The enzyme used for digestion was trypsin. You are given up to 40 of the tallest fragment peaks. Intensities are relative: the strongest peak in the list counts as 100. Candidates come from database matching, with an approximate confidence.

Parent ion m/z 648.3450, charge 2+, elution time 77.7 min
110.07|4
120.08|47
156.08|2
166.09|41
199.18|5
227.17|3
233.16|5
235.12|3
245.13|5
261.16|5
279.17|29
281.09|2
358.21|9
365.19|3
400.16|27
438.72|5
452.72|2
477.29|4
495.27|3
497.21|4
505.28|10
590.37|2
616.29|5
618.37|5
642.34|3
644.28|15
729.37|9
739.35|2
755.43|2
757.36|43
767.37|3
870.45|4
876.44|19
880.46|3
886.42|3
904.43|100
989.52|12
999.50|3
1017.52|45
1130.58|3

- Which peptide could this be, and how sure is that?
  FDHPFLFIIF, probability 99%

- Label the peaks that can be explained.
  m/z 166.09: y_1
m/z 279.17: y_2
m/z 400.16: b_3
m/z 497.21: b_4
m/z 644.28: b_5
m/z 757.36: b_6
m/z 904.43: b_7
m/z 452.72: b_7^2
m/z 1017.52: b_8
m/z 261.16: y_2-H2O
m/z 739.35: b_6-H2O
m/z 886.42: b_7-H2O
m/z 999.50: b_8-H2O
m/z 616.29: a_5
m/z 729.37: a_6
m/z 876.44: a_7
m/z 989.52: a_8
m/z 199.18: internal-II-CO
m/z 227.17: internal-II
m/z 235.12: internal-HP
m/z 245.13: internal-PF
m/z 358.21: internal-PFL
m/z 495.27: internal-HPFL
m/z 505.28: internal-PFLF
m/z 618.37: internal-PFLFI
m/z 110.07: immonium H
m/z 120.08: immonium F

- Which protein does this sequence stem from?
  Alpha-1-antitrypsin 1-1 (Serpina1a, P07758), residues 385 to 394 (not unique: other genes encoding it, 3).

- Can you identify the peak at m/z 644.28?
  m/z 644.28 is labelled b_5, which refers to the first 5 residues (FDHPF), charge 1+.

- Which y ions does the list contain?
  y1 and y2.

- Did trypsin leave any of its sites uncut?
  No, none.